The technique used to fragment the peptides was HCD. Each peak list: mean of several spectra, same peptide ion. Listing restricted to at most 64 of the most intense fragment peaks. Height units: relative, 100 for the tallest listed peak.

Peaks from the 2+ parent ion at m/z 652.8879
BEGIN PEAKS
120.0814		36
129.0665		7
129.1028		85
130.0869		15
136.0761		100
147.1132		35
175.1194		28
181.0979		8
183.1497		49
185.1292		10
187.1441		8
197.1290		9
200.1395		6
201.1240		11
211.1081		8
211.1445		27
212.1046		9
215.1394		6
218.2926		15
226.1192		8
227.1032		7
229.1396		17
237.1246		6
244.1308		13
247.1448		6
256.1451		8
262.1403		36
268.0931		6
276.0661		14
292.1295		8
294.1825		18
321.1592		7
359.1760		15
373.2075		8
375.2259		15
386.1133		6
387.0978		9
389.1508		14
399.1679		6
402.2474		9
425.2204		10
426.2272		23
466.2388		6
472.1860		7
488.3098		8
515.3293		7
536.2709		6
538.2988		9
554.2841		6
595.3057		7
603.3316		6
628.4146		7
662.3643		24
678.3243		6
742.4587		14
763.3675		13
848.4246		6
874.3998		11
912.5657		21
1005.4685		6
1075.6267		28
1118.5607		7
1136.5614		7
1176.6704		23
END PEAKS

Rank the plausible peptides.
KTYGLNLIGGIR - 99%

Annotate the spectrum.
175.1194 -> y1, 402.2474 -> y4, 515.3293 -> y5, 628.4146 -> y6, 742.4587 -> y7, 912.5657 -> y9, 1075.6267 -> y10, 1176.6704 -> y11, 136.0761 -> Imm-Y